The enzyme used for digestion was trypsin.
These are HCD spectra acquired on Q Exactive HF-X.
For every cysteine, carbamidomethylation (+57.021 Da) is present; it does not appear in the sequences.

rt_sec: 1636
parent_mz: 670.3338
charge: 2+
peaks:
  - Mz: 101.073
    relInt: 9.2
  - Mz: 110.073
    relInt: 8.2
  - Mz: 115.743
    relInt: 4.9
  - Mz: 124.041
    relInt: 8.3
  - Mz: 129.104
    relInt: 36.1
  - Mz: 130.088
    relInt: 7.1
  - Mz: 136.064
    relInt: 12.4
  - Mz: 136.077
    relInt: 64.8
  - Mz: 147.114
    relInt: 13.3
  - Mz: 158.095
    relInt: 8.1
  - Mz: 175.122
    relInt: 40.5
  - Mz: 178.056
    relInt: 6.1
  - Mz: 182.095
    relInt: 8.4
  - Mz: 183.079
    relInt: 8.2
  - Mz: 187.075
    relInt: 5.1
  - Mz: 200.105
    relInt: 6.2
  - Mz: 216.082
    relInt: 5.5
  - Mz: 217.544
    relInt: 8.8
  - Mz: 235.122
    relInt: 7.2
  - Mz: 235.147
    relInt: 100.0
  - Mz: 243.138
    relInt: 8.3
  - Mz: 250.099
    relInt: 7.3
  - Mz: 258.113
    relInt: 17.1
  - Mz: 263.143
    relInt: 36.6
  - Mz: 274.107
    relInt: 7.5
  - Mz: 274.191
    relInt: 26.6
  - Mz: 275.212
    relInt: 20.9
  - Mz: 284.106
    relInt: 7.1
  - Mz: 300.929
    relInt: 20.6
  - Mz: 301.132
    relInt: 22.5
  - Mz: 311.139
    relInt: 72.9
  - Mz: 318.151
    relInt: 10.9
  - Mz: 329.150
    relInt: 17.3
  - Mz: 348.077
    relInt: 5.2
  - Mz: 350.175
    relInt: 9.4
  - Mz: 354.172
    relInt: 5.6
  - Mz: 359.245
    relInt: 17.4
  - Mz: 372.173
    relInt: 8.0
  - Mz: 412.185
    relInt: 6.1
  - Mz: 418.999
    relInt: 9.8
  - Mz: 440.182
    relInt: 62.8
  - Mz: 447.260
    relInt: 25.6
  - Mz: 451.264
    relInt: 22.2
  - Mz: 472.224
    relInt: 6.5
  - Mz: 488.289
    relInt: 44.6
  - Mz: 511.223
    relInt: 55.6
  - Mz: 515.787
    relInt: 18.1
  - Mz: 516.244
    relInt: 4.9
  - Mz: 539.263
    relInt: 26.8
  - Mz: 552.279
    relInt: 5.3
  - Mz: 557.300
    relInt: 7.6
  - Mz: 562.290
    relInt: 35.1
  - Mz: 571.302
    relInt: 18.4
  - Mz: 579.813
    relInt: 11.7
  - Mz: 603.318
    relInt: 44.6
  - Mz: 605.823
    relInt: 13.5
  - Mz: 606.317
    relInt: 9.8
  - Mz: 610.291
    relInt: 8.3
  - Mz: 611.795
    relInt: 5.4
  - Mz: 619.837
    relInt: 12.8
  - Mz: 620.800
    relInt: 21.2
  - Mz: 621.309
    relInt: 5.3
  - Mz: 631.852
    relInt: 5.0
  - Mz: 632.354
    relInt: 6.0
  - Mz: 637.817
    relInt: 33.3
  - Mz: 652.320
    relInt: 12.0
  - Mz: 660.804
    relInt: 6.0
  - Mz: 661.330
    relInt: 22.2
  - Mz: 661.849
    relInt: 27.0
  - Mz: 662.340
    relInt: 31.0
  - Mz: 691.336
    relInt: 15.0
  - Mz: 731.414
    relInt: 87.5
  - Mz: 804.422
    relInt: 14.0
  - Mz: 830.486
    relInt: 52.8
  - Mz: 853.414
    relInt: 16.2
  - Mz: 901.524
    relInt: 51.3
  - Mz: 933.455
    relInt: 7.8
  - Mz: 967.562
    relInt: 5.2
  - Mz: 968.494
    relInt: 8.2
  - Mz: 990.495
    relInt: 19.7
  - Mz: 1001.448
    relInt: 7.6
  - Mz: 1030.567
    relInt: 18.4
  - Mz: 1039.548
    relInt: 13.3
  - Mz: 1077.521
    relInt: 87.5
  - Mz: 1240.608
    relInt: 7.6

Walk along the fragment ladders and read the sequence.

Since the precursor at m/z 670.3338 has charge 2+, its neutral mass is 1338.653 Da.

Take water plus a proton (19.018) as the start and read the y series from the C-terminus:
y1 147.114: +128.096 = K
y2 275.212: +128.098 = K
y4 447.260: +172.048 = a gap consistent with D + G
y5 562.290: +115.030 = possibly D
y6 691.336: +129.046 = E
y7 804.422: +113.086 = L/I
y8 933.455: +129.033 = E
y9 990.495: +57.040 = G
y10 1077.521: +87.026 = S
What remains between the final y ion and the whole peptide (MH+)? 262.14 = a gap consistent with V + Y

b ladder from the N-terminus, baseline proton = 1.007:
b2 263.143: +262.136 = a gap consistent with V + Y
b3 350.175: +87.032 = S

Together the steps give {262.136}SGELE{115.030}{172.048}KK, with each open stretch written as its mass. L is written for L/I.

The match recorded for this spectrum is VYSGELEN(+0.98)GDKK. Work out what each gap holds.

- VY: calculated 262.132, observed 262.136
- N(+0.98): calculated 115.027, observed 115.030
- GD: calculated 172.048, observed 172.048
Total: 1338.630 Da calculated, 1338.653 Da from the precursor.

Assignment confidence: 0.99
Fragment matches: 129.104 y1-H2O; 130.088 y1-NH3; 136.077 immonium Y; 147.114 y1; 235.147 a2; 263.143 b2; 274.107 int(SGE); 275.212 y2; 350.175 b3; 447.260 y4; 539.263 y10++; 562.290 y5; 611.795 y11-H2O++; 620.800 y11++; 661.330 p-H2O++; 691.336 y6; 804.422 y7; 933.455 y8; 990.495 y9; 1077.521 y10